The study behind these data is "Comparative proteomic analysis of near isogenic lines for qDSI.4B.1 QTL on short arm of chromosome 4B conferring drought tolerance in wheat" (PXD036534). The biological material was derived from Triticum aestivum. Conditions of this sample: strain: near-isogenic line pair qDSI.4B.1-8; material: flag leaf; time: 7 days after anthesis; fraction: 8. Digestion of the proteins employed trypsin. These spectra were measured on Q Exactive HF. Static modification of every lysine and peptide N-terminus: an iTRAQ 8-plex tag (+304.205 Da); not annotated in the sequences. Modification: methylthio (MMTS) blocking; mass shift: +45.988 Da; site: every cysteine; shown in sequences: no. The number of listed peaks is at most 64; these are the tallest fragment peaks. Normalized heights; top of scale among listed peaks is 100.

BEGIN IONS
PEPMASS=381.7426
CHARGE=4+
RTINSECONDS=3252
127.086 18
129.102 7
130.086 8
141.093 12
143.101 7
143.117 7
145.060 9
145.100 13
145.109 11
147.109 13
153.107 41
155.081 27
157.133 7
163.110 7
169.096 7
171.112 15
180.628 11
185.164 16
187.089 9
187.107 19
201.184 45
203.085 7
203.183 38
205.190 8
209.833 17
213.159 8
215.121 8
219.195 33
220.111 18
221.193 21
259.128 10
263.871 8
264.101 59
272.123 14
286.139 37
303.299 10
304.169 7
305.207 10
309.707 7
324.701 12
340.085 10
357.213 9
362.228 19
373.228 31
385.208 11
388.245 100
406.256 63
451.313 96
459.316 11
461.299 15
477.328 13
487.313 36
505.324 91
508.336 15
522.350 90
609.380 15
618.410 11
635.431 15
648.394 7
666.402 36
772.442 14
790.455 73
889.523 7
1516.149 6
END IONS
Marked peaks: y1 at 451.313 | y2 at 522.350 | y3 at 635.431 | b1 at 406.256 | b2 at 505.324 | b3 at 618.410 | b5 at 790.455 | b6 at 889.523 | y3-NH3^2 at 309.707 | b2-H2O at 487.313 | b5-H2O at 772.442 | a2 at 477.328 | int(GDV) at 272.123 | int(LGD) at 286.139 | intact tag at 305.207
Hits:
1. TVLGDVLAK (confidence 90%)
Theoretical neutral mass: 1522.9544 Da | Precursor error: -8.6 ppm | Matched intensity: 40% | Precursor neutral mass: 1522.941 Da | Order not shown by the fragments: G4-D5